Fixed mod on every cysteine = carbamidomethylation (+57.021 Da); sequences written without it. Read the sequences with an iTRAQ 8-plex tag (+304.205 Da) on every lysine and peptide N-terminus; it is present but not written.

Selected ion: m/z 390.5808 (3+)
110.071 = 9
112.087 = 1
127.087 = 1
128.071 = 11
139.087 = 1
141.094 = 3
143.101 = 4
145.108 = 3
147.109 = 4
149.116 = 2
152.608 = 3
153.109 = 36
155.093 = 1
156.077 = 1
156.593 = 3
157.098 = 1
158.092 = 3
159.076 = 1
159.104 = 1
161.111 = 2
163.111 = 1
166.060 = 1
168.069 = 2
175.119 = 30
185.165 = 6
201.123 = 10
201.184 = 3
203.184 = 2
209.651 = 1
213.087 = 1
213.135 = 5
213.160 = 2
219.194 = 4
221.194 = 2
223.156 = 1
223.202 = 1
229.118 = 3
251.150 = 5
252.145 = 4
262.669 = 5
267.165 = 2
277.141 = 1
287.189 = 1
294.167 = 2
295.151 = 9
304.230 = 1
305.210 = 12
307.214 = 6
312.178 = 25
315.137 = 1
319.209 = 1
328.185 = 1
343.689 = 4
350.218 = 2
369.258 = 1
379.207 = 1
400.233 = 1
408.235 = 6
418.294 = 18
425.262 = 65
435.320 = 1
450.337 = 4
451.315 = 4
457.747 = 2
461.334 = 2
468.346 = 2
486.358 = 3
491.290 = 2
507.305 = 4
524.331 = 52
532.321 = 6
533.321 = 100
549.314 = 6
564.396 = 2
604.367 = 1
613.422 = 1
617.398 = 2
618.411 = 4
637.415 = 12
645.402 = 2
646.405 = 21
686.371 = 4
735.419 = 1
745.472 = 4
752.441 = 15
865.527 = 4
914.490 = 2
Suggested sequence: LDIVLHR
Confidence: very high, 99%
Runners-up: none found
Calculated monoisotopic mass: 1168.7235 Da | Precursor mass error: -2.5 ppm | Bonds covered: 6 of 6 | Source protein: Ribosomal protein S4 (rps4, F1DGN7) | Protein positions: 134-140 | Organism: Phaeodactylum tricornutum
Fragment matches: imm(H) at 110.071 | imm(R-NH3) at 112.087 | y2++ at 156.593 | y1-NH3 at 158.092 | y1 at 175.119 | int. IV-CO at 185.165 | int. DI-CO at 201.123 | y3++ at 213.135 | int. IV at 213.160 | int. LH-CO at 223.156 | int. DI at 229.118 | int. LH at 251.150 | y4++ at 262.669 | y2-H2O at 294.167 | y2-NH3 at 295.151 | whole tag at 305.210 | y2 at 312.178 | y5++ at 319.209 | int. DIV at 328.185 | int. VLH at 350.218 | y3-NH3 at 408.235 | b1 at 418.294 | y3 at 425.262 | y4-NH3 at 507.305 | y4 at 524.331 | b2 at 533.321 | a3 at 618.411 | y5 at 637.415 | b3 at 646.405 | y6-NH3 at 735.419 | b4 at 745.472 | y6 at 752.441

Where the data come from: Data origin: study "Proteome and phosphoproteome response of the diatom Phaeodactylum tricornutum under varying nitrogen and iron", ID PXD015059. The sample was obtained from Phaeodactylum tricornutum. Protease used: trypsin. Run on LTQ Orbitrap Velos.